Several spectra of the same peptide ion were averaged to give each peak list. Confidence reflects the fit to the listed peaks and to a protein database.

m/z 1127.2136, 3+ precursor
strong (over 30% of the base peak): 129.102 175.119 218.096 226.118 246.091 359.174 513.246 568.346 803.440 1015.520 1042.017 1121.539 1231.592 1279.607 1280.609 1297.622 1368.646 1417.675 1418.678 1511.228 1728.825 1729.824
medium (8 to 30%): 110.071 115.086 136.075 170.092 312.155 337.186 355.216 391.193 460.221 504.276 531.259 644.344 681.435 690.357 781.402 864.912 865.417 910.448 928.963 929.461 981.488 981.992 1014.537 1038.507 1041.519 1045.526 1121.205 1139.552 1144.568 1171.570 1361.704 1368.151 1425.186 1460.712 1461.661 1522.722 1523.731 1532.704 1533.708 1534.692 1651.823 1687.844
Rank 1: NMITAIHEQTGTPQ(+0.98)KPVDWSEPDLWISER, 0.99
PTMs: deamidation on Q14 | Share of listed intensity explained: 80% | Bonds covered: 22 of 28 | Residues whose order the peaks leave open: N1-M2, G11-T12, P13-Q14, P16-V17, P22-D23, S27-E28
Peak assignments:
y1: 175.119
y3: 391.193
y4: 504.276
y5: 690.357
y6: 803.440
y8: 1015.520
y9: 1144.568
y10: 1231.592
y11: 1417.675
y12: 1532.704
y14: 1728.825
y14^2: 864.912
y15^2: 928.963
y17^2: 1042.017
y20^2: 1171.570
y23^2: 1368.646
y24^2: 1425.186
y25^2: 1460.712
y26^2: 1511.228
y27^3: 1045.526
b2: 246.091
b3: 359.174
b4: 460.221
b5: 531.259
b6: 644.344
b7: 781.402
b8: 910.448
b9: 1038.507
b10: 1139.552
b12: 1297.622
b14: 1523.731
b15: 1651.823
b18^2: 981.992
b5-H2O: 513.246
b12-H2O: 1279.607
a2: 218.096
p-H2O^3: 1121.205
p-NH3^3: 1121.539
internal PVD: 312.155
imm H: 110.071
y14^2+i: 865.417
y15^2+i: 929.461
b12-H2O+i: 1280.609
y11+i: 1418.678
y12+i: 1533.708
y12+2i: 1534.692
y14+i: 1729.824

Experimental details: Material from Escherichia coli was analysed. The method of fragmentation was HCD.